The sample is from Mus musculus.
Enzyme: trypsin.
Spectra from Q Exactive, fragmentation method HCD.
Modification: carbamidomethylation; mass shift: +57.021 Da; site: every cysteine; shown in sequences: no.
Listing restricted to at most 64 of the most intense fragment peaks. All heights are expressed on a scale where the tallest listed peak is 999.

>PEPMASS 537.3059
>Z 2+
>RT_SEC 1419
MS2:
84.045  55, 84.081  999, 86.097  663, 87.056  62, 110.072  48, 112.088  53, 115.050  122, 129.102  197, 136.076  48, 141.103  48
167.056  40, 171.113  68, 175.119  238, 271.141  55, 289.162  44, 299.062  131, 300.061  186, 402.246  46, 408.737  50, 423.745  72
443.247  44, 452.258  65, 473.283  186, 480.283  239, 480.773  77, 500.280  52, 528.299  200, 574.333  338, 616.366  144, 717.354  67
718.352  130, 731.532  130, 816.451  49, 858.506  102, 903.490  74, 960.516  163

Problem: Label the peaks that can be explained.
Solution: imm(L/I) 86.10, y5 574.33, y1 175.12, precursor-H2O²⁺ 528.30, y4 473.28, y8 960.52, y8²⁺ 480.77, y7 903.49, b2 171.11, y7²⁺ 452.26, imm(N) 87.06, imm(R-NH3) 112.09, b4 500.28, y6²⁺ 408.74, y3 402.25, y2 289.16, y7-H2O²⁺ 443.25

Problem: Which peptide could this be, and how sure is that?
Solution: LGSK(gg)TALNR
Match probability: 99%

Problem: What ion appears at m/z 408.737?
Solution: m/z 408.737 is y6²⁺: the last 6 residues (KTALNR), charge 2+.